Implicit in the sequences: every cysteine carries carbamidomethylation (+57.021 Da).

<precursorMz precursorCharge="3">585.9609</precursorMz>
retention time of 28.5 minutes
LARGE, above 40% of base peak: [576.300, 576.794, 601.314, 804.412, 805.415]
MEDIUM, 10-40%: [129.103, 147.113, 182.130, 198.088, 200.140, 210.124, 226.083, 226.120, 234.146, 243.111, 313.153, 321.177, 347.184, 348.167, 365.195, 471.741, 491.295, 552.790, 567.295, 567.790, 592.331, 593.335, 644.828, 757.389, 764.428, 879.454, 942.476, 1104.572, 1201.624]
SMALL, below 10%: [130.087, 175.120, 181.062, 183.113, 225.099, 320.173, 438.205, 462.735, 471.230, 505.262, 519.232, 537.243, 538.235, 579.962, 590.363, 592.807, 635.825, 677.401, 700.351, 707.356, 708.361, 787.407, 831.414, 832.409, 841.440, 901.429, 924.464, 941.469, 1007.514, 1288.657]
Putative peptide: QNPQSPPQDSSVTSKR - very high, 99%
Chemical formula: C71H118N24O28
Theoretical neutral mass: 1754.8547 Da
Error: +3.5 ppm
Intensity explained: 39%
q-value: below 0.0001
Taxon: Homo sapiens
Residues whose order the peaks leave open: Q1-N2, P3-Q4, T13-K15
Annotated peaks: 175.12 is y1, 225.10 is b2-H2O, 226.08 is b2-NH3, 243.11 is b2, 313.15 is internal-PQS, 491.30 is y4, 505.26 is y14^3, 537.24 is b5-H2O, 538.24 is b5-NH3, 552.79 is y10^2, 579.96 is precursor-H2O^3, 590.36 is y5, 592.81 is y11-NH3^2, 601.31 is y11^2, 635.83 is y12-H2O^2, 644.83 is y12^2, 677.40 is y6, 700.35 is y13-NH3^2, 757.39 is y14^2, 764.43 is y7, 805.42 is y15-H2O^2, 879.45 is y8, 1007.51 is y9, 1104.57 is y10, 1201.62 is y11, 1288.66 is y12
Another precursor seems to contribute: QVHPDTGISSK [z=2] - 147.11 is y1, 234.15 is y2, 321.18 is y3, 365.20 is b3, 592.33 is y6, 707.36 is y7, 804.41 is y8, 941.47 is y9

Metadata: The sample analysed here came from Homo sapiens. Conditions of this sample: strain: HEK293T; material: cells; genotype: overexpression of Flag-tagged human RIPK1; treatment: anti-Flag pull-down of Flag-RIPK1; extract: anti-Flag immunoprecipitate, in-gel tryptic digest. Peptides were generated by digestion with trypsin. Fragmentation: HCD; instrument: Orbitrap Fusion.